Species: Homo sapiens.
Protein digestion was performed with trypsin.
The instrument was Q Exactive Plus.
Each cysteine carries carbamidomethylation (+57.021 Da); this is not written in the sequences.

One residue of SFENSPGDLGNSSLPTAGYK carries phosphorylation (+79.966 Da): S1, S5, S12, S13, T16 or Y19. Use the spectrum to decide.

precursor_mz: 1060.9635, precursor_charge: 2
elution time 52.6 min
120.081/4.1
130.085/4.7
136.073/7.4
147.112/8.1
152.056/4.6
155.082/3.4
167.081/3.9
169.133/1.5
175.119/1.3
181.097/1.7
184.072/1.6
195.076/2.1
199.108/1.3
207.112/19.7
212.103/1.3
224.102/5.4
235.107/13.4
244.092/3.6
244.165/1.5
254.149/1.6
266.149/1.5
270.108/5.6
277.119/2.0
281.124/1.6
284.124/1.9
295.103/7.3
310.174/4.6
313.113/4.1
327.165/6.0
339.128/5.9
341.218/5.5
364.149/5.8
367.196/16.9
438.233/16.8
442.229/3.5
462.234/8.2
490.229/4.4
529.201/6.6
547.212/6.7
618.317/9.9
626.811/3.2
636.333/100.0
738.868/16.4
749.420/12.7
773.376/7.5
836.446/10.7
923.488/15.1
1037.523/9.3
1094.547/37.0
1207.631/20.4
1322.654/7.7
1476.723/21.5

Ion evidence (b2 at 235.107 and b3 at 364.149) fits S5, not S1. y11 at 1094.547, y12 at 1207.631 and y15 at 1476.723 will fit S5 but will not fit S12. y11 at 1094.547, y12 at 1207.631 and y15 at 1476.723 can be matched with the modification on S5, but not with it on S13. Assigned site S5: SFENS[+79.9663]PGDLGNSSLPTAGYK.

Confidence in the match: 0.99
Peak annotations: 120.081 imm. F | 130.085 y1-NH3 | 136.073 imm. Y | 147.112 y1 | 155.082 int. PG | 181.097 int. PT-H2O | 199.108 int. PT | 207.112 a2 | 235.107 b2 | 244.092 int. EN | 270.108 int. PGD | 277.119 int. FE | 310.174 y2 | 327.165 int. PTAG | 364.149 b3 | 367.196 y3 | 438.233 y4 | 490.229 int. PTAGY | 547.212 b5-H3PO4 | 618.317 y6-H2O | 636.333 y6 | 738.868 y15^2+ | 749.420 y7 | 773.376 y16-H3PO4^2+ | 836.446 y8 | 923.488 y9 | 1037.523 y10 | 1094.547 y11 | 1207.631 y12 | 1322.654 y13 | 1476.723 y15